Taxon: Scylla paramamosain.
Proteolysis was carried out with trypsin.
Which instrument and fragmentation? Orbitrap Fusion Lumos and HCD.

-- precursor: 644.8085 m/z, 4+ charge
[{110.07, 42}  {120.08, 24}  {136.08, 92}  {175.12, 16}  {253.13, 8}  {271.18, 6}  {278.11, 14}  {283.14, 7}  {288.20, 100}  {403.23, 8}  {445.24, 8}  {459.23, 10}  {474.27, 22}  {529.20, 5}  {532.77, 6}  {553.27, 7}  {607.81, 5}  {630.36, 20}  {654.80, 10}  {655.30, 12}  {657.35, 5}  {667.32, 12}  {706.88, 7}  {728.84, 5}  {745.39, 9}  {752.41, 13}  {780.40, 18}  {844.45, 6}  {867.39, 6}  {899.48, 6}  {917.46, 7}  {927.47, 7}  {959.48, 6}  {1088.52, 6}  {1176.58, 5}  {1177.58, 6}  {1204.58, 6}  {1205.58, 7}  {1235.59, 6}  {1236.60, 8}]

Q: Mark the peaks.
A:
  175.12 y1+
  288.20 y2+
  403.23 y3+
  474.27 y4+
  630.36 y6+
  745.39 y7+
  844.45 y8+
  959.48 y9+
  1088.52 y10+
  1235.59 y11+
  278.11 b3+
  1204.58 b11+
  271.18 y2-NH3+
  1176.58 a11+
  529.20 internal-HFED
  553.27 internal-PSRPD
  667.32 internal-PSRPDN
  110.07 H immonium
  120.08 F immonium
  136.08 Y immonium
  1177.58 a11+ isotope
  1205.58 b11+ isotope
  1236.60 y11+ isotope

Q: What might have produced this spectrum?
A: GGYFPSRPDNIHFEDVDGVADIR, near certain

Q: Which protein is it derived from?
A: Tyrosinase copper-binding domain-containing protein (O3P69_015327, A0AAW0T520), residues 282 to 304.

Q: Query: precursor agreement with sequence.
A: The m/z calculates to 644.8096, so the error is -1.7 ppm.